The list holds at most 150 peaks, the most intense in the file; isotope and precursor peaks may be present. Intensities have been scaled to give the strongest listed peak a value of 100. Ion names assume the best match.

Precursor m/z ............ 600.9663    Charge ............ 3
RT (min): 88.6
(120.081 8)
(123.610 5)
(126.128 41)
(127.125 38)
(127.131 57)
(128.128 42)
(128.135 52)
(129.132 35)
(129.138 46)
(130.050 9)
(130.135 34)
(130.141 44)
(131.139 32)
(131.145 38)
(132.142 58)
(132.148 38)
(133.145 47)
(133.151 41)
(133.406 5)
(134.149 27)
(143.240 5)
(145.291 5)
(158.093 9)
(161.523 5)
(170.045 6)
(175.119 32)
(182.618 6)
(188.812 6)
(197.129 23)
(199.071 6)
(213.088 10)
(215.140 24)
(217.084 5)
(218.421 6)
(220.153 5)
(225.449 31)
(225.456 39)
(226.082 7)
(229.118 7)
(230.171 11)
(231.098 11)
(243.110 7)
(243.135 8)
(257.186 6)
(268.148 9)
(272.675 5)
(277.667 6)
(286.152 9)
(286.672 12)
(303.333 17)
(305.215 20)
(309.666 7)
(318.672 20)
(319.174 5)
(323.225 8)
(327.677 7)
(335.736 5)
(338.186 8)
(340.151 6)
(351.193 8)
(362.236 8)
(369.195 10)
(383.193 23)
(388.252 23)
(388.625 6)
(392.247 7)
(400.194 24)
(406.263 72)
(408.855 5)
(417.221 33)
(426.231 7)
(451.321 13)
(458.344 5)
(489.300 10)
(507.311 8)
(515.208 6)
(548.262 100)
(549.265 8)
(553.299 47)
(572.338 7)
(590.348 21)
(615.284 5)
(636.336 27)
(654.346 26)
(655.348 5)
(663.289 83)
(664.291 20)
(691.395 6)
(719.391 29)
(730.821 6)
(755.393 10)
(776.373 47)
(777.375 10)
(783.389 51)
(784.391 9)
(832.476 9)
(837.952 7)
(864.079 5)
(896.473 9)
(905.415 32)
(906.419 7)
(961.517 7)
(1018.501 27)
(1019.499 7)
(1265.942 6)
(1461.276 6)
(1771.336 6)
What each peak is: 126.128 reporter; 127.125 reporter; 127.131 reporter; 128.128 reporter; 128.135 reporter; 129.132 reporter; 129.138 reporter; 130.135 reporter; 130.141 reporter; 131.139 reporter; 131.145 reporter; 132.142 reporter; 132.148 reporter; 133.145 reporter; 133.151 reporter; 134.149 reporter; 158.093 y1-NH3; 175.119 y1; 213.088 int(TE-H2O); 215.140 int(EL-CO); 229.118 int(ID); 231.098 int(TE); 243.110 int(NQ); 243.135 int(EL); 286.152 y2-NH3; 305.215 intact tag; 400.194 y3-NH3; 406.263 b1; 417.221 y3; 489.300 b2-CH4SO; 548.262 y4; 549.265 y4 M+1; 553.299 b2; 590.348 b3-CH4SO; 636.336 b3-H2O; 654.346 b3; 655.348 b3 M+1; 663.289 y5; 664.291 y5 M+1; 719.391 b4-CH4SO; 755.393 a4; 776.373 y6; 777.375 y6 M+1; 783.389 b4; 784.391 b4 M+1; 832.476 b5-CH4SO; 896.473 b5; 905.415 y7; 906.419 y7 M+1; 961.517 b6-CH4SO; 1018.501 y8; 1019.499 y8 M+1
Putative IDs:
* [+304.2071]-TM[+15.9949]TELEIDMNQR	very high, 99%
Chemical formula: C67[13C]7H126N18[15N]2O27S2
Theoretical neutral mass: 1799.8718 Da
Share of listed intensity explained: 75%
Cleavages seen: 10 of 11
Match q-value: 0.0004
Observed mass: 1799.877 Da
Order not fixed by the main ion series: N10-Q11

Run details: Taxon: Rattus norvegicus. The sample: material: whole brain. The protease used was trypsin. The measurements used Orbitrap Fusion as the mass spectrometer and HCD for fragmentation.